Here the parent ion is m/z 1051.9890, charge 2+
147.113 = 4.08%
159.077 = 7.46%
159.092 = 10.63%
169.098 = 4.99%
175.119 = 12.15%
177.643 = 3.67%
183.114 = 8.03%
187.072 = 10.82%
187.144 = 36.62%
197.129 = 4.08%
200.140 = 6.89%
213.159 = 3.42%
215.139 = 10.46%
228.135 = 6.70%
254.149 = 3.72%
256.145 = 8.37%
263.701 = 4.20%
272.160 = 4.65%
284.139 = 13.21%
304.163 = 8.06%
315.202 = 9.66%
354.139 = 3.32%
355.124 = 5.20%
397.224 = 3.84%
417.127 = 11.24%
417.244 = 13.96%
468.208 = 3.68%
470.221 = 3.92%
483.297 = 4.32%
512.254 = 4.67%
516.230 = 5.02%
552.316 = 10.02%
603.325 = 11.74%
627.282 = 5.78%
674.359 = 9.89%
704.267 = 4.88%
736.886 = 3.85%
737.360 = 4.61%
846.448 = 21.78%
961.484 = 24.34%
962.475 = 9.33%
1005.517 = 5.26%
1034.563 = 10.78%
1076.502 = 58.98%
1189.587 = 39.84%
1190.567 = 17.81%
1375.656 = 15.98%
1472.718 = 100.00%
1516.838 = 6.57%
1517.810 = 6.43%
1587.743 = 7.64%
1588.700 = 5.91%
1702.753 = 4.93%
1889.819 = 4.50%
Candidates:
#1 TLGEDDPWLDDTAAWIER [very strong, 99%]
PTMs: none | Molecular formula: C93H135N23O33 | Calculated mass: 2101.9593 Da | Bond coverage: 14 of 17 | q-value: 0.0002 | Protein match: U4/U6.U5 tri-snRNP-associated protein 1 (SART1, O43290) | Protein positions: 189-206 | Neutral mass: 2101.963 Da | Order not shown by the fragments: T1-L2, E4-D5, T12-A13
Annotated peaks:
159.077 → int(GE-CO)
159.092 → W immonium
175.119 → y1
187.072 → int(GE)
187.144 → a2
197.129 → b2-H2O
215.139 → b2
254.149 → b3-H2O
256.145 → int(PW-CO)
272.160 → b3
284.139 → int(PW)
304.163 → y2
397.224 → int(PWL)
417.127 → int(GEDD)
417.244 → y3
512.254 → int(DPWL)
516.230 → b5
603.325 → y4
674.359 → y5
846.448 → y7
961.484 → y8
1076.502 → y9
1189.587 → y10
1375.656 → y11
1472.718 → y12
1587.743 → y13

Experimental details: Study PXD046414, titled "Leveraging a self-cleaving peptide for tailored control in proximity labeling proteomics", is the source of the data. The biological material was derived from Homo sapiens. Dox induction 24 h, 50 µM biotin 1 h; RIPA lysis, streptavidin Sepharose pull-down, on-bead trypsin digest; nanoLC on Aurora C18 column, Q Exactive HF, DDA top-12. The sample: material: cells; extract: streptavidin pull-down of biotinylated proteins. Proteins were cut into peptides with trypsin. Mass spectrometer used: Q Exactive HF. Fragments with a clear isotope pattern were recalculated as singly charged ions.